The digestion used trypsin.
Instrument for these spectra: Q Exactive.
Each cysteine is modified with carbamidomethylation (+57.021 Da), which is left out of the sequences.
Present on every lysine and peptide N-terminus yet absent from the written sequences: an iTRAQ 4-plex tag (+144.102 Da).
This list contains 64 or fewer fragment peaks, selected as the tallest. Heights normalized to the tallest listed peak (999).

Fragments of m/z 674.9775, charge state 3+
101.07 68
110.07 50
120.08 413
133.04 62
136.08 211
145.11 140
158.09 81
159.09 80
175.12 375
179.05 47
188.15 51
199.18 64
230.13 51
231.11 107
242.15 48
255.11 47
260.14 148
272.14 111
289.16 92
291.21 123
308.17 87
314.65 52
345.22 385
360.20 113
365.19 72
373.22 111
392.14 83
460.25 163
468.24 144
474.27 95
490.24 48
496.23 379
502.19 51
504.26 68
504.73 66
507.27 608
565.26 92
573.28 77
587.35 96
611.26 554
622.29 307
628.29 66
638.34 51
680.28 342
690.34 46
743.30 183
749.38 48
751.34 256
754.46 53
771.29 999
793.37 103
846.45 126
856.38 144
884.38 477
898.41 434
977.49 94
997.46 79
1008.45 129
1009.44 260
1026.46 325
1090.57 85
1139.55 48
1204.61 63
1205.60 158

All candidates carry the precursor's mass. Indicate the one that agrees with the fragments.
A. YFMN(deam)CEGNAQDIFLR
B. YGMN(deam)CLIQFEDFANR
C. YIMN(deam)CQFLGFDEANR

YGMN(deam)CLIQFEDFANR, choice B. Counting the matched b and y ions gives 2 for A, 16 for B and 5 for C.

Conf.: high
What each peak is: 101.07 (immonium Q); 120.08 (immonium F); 133.04 (immonium C(cam)); 136.08 (immonium Y); 145.11 (whole tag); 158.09 (y1-NH3); 175.12 (y1); 242.15 (internal-IQ); 272.14 (y2-NH3); 289.16 (y2); 308.17 (b1); 360.20 (y3); 365.19 (b2); 392.14 (internal-FED); 468.24 (a3); 490.24 (y4-NH3); 496.23 (b3); 504.73 (y8-H2O++); 507.27 (y4); 611.26 (b4); 622.29 (y5); 743.30 (a5); 751.34 (y6); 771.29 (b5); 856.38 (a6); 884.38 (b6); 898.41 (y7); 997.46 (b7); 1008.45 (y8-H2O); 1009.44 (y8-NH3); 1026.46 (y8); 1139.55 (y9)